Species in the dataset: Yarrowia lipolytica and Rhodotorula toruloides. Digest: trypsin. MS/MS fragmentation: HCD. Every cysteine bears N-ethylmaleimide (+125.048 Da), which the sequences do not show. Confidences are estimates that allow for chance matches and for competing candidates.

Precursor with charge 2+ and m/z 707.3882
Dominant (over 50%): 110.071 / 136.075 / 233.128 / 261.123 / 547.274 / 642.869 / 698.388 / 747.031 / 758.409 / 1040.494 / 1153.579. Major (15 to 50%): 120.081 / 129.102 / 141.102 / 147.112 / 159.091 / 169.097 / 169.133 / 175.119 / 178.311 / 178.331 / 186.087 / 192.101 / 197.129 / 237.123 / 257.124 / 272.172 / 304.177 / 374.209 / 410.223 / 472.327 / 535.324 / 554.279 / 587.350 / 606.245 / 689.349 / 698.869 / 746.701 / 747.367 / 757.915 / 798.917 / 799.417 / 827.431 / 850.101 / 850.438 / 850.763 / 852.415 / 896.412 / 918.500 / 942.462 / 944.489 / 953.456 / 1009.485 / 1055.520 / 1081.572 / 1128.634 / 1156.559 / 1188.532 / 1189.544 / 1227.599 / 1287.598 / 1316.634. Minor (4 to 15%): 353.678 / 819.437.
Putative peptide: ERLAIEDDLLAR 99%
Modified residues: none
Chemical formula: C60H104N18O21
Mass error: -0.4 ppm
Annotation: {"y_1": 175.119, "y_4": 472.327, "y_5": 587.350, "y_11++": 642.869, "p-H2O++": 698.388, "p-NH3++": 698.869, "b_7": 827.431, "b_8": 942.462, "y_8": 944.489, "b_9": 1055.520, "y_10": 1128.634}